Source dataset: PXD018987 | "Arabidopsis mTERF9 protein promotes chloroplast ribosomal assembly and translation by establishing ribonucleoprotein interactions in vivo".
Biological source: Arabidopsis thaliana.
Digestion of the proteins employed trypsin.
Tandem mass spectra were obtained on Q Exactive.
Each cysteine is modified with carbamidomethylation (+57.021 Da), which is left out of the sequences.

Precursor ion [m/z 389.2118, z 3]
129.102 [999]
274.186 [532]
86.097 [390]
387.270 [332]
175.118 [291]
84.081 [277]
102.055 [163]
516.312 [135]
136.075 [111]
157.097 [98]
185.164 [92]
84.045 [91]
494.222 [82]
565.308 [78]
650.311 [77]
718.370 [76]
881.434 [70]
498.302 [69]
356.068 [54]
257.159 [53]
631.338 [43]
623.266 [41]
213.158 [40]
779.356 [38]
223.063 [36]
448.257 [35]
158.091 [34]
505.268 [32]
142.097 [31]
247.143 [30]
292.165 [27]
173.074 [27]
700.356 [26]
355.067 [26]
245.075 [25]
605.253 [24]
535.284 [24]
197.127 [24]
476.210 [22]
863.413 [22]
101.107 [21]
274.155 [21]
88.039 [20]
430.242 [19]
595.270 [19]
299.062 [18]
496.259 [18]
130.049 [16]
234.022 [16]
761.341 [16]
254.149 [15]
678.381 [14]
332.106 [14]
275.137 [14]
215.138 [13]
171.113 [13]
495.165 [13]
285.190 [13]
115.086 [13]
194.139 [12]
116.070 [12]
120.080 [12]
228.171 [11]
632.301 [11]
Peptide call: GVKYSDEIVR [very strong]
Error: -0.3 ppm
Neutral mass: 1164.614 Da
Peak labels:
mz,ion
84.045,immonium E-H2O
84.081,immonium K-NH3
86.097,immonium L/I
88.039,immonium D
101.107,immonium K
102.055,immonium E
129.102,a2
136.075,immonium Y
157.097,b2
158.091,y1-NH3
175.118,y1
185.164,internal-IV-CO
194.139,y3^2
213.158,internal-IV
228.171,internal-VK
245.075,internal-DE
257.159,y2-NH3
274.186,y2
285.190,b3
292.165,internal-KY
332.106,internal-SDE
387.270,y3
430.242,b4-H2O
448.257,b4
494.222,internal-KYSD
496.259,b9^2
498.302,y4-H2O
505.268,y8^2
516.312,y4
535.284,b5
631.338,y5
632.301,b6-H2O
650.311,b6
700.356,y6-H2O
718.370,y6
761.341,b7-H2O
779.356,b7
863.413,y7-H2O
881.434,y7